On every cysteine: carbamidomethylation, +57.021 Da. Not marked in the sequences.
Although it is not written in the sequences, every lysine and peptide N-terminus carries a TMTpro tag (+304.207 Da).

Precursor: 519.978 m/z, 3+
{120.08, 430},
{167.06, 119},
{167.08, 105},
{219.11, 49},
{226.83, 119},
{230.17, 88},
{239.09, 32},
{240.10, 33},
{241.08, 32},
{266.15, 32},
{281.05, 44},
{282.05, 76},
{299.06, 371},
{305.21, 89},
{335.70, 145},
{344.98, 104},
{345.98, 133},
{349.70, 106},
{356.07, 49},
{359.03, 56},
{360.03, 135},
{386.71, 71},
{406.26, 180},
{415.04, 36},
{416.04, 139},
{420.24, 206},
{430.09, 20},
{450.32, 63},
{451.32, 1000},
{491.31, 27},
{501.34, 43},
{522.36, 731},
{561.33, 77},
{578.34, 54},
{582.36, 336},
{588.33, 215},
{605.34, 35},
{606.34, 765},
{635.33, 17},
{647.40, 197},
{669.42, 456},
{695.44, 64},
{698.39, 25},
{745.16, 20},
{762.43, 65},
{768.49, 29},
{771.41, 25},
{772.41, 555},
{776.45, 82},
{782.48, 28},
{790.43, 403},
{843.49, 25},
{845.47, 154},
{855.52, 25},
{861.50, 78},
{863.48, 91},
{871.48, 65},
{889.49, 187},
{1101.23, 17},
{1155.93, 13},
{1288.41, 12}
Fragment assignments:
451.32	y1 +K
582.36	y2 +M
695.44	y3 +L
782.48	y4 +S
406.26	b1 +T
647.40	b3 +LQ
776.45	b4 +E
863.48	b5 +S
501.34	b2-H2O
845.47	b5-H2O
305.21	intact tag
First choice: TLQESLMK (very high)
Chemical formula: C56[13C]14H122N12[15N]4O20S; Monoisotopic mass: 1556.9093 Da; Matched intensity: 25%; Backbone bonds with an ion: 6 of 7; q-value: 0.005; From protein: Carbamoyl-phosphate synthase (carB, Q6MPJ5); Protein positions: 389-396; Order not shown by the fragments: L2-Q3

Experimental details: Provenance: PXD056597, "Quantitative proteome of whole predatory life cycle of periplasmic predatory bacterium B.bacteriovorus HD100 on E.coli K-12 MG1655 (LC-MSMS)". Derived from Bdellovibrio bacteriovorus HD100. Peptides were produced with trypsin as the protease. The instrument in this experiment was Orbitrap Fusion Lumos.